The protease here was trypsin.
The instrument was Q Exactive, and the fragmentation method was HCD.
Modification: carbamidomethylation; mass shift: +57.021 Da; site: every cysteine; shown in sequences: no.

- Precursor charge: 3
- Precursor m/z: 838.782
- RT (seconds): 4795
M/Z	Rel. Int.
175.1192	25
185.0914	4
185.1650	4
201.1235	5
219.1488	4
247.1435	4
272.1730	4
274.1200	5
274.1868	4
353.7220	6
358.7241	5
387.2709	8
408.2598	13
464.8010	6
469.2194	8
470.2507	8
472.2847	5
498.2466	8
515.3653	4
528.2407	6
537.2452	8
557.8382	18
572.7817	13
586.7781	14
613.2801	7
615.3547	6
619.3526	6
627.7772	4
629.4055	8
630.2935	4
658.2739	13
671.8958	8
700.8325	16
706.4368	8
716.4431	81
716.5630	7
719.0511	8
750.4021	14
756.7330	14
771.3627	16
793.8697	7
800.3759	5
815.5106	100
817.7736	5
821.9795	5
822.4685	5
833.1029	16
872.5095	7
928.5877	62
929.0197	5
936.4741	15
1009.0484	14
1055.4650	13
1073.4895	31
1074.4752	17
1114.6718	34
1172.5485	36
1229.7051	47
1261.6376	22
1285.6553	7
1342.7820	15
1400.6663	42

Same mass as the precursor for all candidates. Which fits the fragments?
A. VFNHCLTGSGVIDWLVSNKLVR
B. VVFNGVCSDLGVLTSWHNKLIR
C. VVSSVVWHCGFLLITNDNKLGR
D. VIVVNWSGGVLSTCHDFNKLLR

Result: A, VFNHCLTGSGVIDWLVSNKLVR. The matched b and y ions number 31 for A, 2 for B, 2 for C and 2 for D.

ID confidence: almost certain, 99%
Explained peaks:
| m/z | ion |
|---|---|
| 175.1192 | y1 |
| 219.1488 | a2 |
| 247.1435 | b2 |
| 274.1200 | internal CL |
| 274.1868 | y2 |
| 358.7241 | y6++ |
| 387.2709 | y3 |
| 408.2598 | y7++ |
| 464.8010 | y8++ |
| 470.2507 | a4 |
| 498.2466 | b4 |
| 515.3653 | y4 |
| 528.2407 | b10-H2O++ |
| 537.2452 | b10++ |
| 557.8382 | y9++ |
| 586.7781 | b11++ |
| 615.3547 | y10++ |
| 629.4055 | y5 |
| 658.2739 | b5 |
| 671.8958 | y11++ |
| 700.8325 | b13++ |
| 716.4431 | y6 |
| 756.7330 | y20+++ |
| 771.3627 | b6 |
| 793.8697 | b14++ |
| 815.5106 | y7 |
| 821.9795 | y15++ |
| 833.1029 | p-NH3+++ |
| 928.5877 | y8 |
| 929.0197 | y17++ |
| 1009.0484 | y18++ |
| 1055.4650 | b10-H2O |
| 1073.4895 | b10 |
| 1114.6718 | y9 |
| 1172.5485 | b11 |
| 1229.7051 | y10 |
| 1342.7820 | y11 |
| 1400.6663 | b13 |